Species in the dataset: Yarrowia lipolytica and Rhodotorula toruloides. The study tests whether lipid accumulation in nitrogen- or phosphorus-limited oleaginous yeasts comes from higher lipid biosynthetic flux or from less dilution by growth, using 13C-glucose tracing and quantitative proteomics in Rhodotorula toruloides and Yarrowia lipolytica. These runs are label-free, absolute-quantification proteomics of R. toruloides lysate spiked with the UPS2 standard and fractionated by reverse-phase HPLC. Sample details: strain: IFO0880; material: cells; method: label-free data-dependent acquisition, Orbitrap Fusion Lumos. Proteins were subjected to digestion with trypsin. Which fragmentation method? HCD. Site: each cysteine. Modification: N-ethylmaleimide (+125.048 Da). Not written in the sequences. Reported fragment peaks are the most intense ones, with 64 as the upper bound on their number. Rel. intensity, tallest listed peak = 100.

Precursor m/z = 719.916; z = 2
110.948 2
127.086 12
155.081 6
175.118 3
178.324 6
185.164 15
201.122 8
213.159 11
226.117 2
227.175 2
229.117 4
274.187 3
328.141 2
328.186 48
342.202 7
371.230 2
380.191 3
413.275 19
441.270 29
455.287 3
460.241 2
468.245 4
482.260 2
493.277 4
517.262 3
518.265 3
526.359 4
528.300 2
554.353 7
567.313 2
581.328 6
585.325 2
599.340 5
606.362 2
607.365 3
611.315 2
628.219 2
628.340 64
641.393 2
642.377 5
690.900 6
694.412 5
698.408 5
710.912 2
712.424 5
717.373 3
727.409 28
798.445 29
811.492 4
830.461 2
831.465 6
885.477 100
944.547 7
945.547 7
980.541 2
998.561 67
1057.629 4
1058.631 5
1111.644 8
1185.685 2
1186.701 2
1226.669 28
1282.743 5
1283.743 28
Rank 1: LVDIISAVPQEVR
Reliability: 0.99
Mods: none
Formula: C64H111N17O20
Residues whose order the peaks leave open: L1-V2, P9-E11
Fragment matches: 175.118 y1, 274.187 y2, 628.340 y5, 727.409 y6, 798.445 y7, 885.477 y8, 998.561 y9, 1111.644 y10, 1226.669 y11, 213.159 b2, 328.186 b3, 441.270 b4, 554.353 b5, 712.424 b7, 811.492 b8, 611.315 y5-NH3, 980.541 y9-H2O, 694.412 b7-H2O, 185.164 a2, 413.275 a4, 526.359 a5, 710.912 parent-H2O++, 201.122 internal-IS, 226.117 internal-PQ, 227.175 internal-II, 229.117 internal-DI, 342.202 internal-DII, 371.230 internal-ISAV